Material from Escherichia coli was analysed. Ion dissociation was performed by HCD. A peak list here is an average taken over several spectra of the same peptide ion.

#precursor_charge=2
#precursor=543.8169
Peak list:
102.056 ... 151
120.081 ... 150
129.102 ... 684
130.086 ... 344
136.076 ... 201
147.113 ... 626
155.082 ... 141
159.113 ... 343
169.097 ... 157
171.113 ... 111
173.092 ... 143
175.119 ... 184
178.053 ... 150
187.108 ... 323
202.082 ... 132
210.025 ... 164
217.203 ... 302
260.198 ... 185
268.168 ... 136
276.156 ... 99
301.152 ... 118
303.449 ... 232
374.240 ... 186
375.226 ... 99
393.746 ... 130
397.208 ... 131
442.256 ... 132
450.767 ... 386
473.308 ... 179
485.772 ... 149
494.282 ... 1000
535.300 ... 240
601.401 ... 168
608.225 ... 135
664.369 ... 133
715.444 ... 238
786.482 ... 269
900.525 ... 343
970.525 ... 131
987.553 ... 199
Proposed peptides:
1) VSNANKVNLK (confidence 0.99)
PTMs: none
Chemical formula: C46H83N15O15
Matched intensity: 71%
Bonds covered: 9 of 9
Stretches of unproven order: none
Interpreted peaks:
- 494.28: y9^2+
- 129.10: y1-H2O
- 147.11: y1
- 450.77: y8^2+
- 130.09: y1-NH3
- 900.53: y8
- 159.11: a2
- 187.11: b2
- 786.48: y7
- 535.30: prec-NH3^2+
- 715.44: y6
- 987.55: y9
- 374.24: y3
- 260.20: y2
- 473.31: y4
- 601.40: y5
- 169.10: b2-H2O
- 485.77: y9-NH3^2+
- 202.08: SN internal
- 442.26: y8-NH3^2+
- 970.53: y9-NH3
- 393.75: y7^2+
- 301.15: b3